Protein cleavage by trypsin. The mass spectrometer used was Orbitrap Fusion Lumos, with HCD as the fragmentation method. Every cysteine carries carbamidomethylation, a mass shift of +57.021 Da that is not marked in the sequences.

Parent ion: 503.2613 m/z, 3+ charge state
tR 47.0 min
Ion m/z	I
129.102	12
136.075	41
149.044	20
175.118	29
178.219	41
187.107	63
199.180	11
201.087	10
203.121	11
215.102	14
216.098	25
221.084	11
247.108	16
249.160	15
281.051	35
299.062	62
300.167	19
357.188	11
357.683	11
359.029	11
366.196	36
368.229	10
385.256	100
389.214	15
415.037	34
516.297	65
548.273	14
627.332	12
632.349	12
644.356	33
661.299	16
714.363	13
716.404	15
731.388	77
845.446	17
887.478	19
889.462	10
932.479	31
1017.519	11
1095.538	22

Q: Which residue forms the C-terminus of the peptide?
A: It is arginine (R).

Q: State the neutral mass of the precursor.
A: 1506.762 Da, found by subtracting 1.00728 from the m/z and multiplying the difference by 3.

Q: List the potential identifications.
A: QYSK[GG]GVSQMPLR [confident, 99%]

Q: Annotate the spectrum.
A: y1 at 175.118; y3 at 385.256; y4 at 516.297; y5 at 644.356; y6 at 731.388; y6++ at 366.196; y8 at 887.478; y3-NH3 at 368.229; y5-NH3 at 627.332; y6-NH3 at 714.363; y6-H2O++ at 357.188; y6-NH3++ at 357.683; b5-NH3 at 661.299; internal VS at 187.107; internal SQ at 216.098; internal K[GG]G at 300.167; imm(Y) at 136.075

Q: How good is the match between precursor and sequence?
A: theoretical_mz=503.2610; error=+0.5 ppm.

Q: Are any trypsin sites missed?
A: Missed sites: 0.